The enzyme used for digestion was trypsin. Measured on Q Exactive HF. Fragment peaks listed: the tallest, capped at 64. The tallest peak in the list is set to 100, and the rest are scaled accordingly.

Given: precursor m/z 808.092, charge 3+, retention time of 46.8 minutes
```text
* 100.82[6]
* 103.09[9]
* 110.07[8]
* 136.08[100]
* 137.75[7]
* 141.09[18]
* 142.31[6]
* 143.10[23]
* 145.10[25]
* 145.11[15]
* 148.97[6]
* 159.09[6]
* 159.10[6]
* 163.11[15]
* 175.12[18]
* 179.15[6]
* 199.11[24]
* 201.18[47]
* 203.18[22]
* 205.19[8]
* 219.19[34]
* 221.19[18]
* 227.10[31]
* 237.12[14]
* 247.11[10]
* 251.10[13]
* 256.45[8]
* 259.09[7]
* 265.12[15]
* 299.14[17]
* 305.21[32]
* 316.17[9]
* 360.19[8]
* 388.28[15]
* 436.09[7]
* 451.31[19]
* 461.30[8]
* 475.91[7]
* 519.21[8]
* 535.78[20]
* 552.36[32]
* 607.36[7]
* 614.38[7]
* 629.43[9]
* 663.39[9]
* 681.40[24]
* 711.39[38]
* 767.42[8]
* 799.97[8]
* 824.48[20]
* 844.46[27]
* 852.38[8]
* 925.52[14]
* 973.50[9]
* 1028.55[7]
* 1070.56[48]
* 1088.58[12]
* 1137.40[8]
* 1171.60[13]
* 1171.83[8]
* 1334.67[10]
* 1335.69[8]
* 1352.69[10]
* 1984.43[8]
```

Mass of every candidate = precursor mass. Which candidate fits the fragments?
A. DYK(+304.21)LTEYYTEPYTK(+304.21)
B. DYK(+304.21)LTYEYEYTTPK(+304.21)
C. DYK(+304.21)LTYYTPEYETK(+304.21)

Answer: C (DYK(+304.21)LTYYTPEYETK(+304.21)). b and y ions that find a matching peak: 5 for A, 6 for B and 14 for C.

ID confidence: 99%
Fragment ions: 136.08 = imm. Y; 199.11 = internal TP; 227.10 = internal PE; 237.12 = internal TY-CO; 247.11 = internal TY-H2O; 251.10 = a2; 265.12 = internal TY; 305.21 = whole tag; 451.31 = y1; 535.78 = y6^2; 552.36 = y2; 663.39 = y3-H2O; 681.40 = y3; 711.39 = b3; 824.48 = b4; 844.46 = y4; 925.52 = b5; 973.50 = y5; 1070.56 = y6; 1088.58 = b6; 1171.60 = y7; 1334.67 = y8; 1352.69 = b8